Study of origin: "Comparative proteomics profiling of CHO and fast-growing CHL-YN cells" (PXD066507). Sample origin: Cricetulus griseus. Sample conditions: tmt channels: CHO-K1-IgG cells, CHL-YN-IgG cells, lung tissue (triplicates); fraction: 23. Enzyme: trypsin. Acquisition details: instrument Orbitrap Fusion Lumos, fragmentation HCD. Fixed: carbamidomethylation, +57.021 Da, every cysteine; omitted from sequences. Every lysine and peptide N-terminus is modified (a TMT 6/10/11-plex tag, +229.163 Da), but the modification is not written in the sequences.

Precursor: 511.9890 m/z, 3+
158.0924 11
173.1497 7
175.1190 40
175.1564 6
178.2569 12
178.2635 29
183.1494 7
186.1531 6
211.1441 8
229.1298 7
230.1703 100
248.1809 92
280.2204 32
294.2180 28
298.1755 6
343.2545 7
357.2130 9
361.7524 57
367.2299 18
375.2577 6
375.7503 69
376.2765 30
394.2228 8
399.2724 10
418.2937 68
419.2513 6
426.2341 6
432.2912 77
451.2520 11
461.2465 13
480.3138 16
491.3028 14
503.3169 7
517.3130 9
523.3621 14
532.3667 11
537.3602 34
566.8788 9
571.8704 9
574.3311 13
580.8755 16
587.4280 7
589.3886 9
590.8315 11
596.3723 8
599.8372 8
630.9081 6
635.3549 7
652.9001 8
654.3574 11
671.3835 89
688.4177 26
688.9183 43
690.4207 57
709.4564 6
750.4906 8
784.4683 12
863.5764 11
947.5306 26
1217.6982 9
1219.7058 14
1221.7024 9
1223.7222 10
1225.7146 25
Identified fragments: {"y1 +R": 175.1190, "y4 +SQA": 461.2465, "y5 +L": 574.3311, "y6 +P": 671.3835, "y7 +L": 784.4683, "y8 +Y": 947.5306, "b1 +K": 587.4280, "b1(2+)": 294.2180, "b2 +Y": 750.4906, "b2(2+)": 375.7503, "b3 +L": 863.5764, "b3(2+)": 432.2912, "b5(2+) +PL": 537.3602, "b6(2+) +S": 580.8755, "y1-NH3": 158.0924, "y2-NH3": 229.1298, "y6-NH3": 654.3574, "b6-H2O(2+)": 571.8704, "internal PLS": 298.1755, "internal PLSQ": 426.2341, "tag ion": 230.1703}
Best match: KYLPLSQAR, probability 0.99
Modifications: only the fixed ones | Calculated mass: 1532.9444 Da | Mass error: +0.5 ppm | Explained intensity: 44% | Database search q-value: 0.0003 | Measured neutral mass: 1532.945 Da | Residues the ladder does not order: Q7-A8